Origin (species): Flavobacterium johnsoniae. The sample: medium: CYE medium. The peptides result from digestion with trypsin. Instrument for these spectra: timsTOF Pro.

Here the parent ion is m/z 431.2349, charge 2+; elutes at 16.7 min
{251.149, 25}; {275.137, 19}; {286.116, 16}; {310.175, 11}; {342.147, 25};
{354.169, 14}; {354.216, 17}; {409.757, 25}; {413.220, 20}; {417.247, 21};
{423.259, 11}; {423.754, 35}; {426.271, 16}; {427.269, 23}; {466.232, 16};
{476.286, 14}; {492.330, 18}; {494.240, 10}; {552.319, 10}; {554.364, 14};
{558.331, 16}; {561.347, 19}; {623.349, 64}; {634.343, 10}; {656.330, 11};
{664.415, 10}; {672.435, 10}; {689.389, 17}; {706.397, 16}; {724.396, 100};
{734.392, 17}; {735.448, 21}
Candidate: HTFTISR
Probability correct: 0.95
Calculated mass: 860.4505 Da; Error: +5.6 ppm; Matched intensity: 29%; Bonds covered: 3 of 6; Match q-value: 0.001; Protein: L-Ala-D/L-amino acid epimerase (Fjoh_2168, A5FHW9); Location: 14-20; Species: Flavobacterium johnsoniae; Stretches of unproven order: T4-R7
Fragment matches:
{251.149, 25} n/a; {275.137, 19} n/a; {286.116, 16} n/a; {310.175, 11} n/a; {342.147, 25} n/a;
{354.169, 14} n/a; {354.216, 17} n/a; {409.757, 25} n/a; {413.220, 20} n/a; {417.247, 21} n/a;
{423.259, 11} n/a; {423.754, 35} n/a; {426.271, 16} n/a; {427.269, 23} n/a; {466.232, 16} n/a;
{476.286, 14} y4; {492.330, 18} n/a; {494.240, 10} n/a; {552.319, 10} n/a; {554.364, 14} n/a;
{558.331, 16} n/a; {561.347, 19} n/a; {623.349, 64} y5; {634.343, 10} n/a; {656.330, 11} n/a;
{664.415, 10} n/a; {672.435, 10} n/a; {689.389, 17} n/a; {706.397, 16} y6-H2O; {724.396, 100} y6;
{734.392, 17} n/a; {735.448, 21} n/a